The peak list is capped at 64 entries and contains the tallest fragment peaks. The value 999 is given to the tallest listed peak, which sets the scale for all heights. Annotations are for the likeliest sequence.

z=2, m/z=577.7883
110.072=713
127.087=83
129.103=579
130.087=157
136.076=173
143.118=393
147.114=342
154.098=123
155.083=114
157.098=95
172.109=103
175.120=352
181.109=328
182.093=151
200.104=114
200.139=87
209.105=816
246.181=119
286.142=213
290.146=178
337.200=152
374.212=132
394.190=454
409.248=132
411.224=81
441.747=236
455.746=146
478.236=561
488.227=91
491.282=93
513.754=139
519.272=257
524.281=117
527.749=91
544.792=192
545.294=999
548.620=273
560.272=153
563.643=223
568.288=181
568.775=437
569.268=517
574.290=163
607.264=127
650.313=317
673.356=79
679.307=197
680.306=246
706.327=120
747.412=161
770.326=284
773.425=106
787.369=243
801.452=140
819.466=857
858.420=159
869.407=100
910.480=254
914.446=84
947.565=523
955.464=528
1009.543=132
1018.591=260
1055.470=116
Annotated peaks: y1 +R at 175.120 | y5 at 519.272 | y6 +M at 650.313 | y7 +H at 787.369 | y7^2 at 394.190 | y9 +PA at 955.464 | y9^2 at 478.236 | y10^2 +A at 513.754 | b2 +QA at 200.104 | b2-H2O at 182.093 | b5-NH3 at 488.227 | a2 at 172.109 | parent-H2O^2 at 568.775 | parent-NH3^2 at 569.268 | imm H at 110.072
Ranking: {"QAPAHMAAAMR": 0.99}
Modifications: none | Share of listed intensity explained: 31% | Bonds covered: 6 of 10 | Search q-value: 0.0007 | Protein: Phosphohydrolase (C3Y92_04965, A0A4P6HJ66) | Neutral mass: 1153.562 Da | Stretches of unproven order: P3-A4, A7-M10
Likely interfering peptide: HAKPVVDYVK, charge 2, m/z 578.33; its peaks: y1 at 147.114 | b2 at 209.105 | y2 at 246.181 | b3 at 337.200 | y3 at 409.248 | b7 at 747.412 | y7 at 819.466 | b8 at 910.480 | y8 at 947.565 | y9 at 1018.591

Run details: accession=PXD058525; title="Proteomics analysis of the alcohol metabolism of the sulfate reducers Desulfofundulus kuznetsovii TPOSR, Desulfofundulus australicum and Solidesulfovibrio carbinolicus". Recorded for this sample: material: cells; genotype: wild type; treatment: electron donor: methanol; dose: 20 mM; medium: sulfate basal medium with cobalt and vitamin B12; time: mid-exponential phase. Proteolytic enzyme: trypsin. Acquired on Orbitrap Exploris 480 with HCD.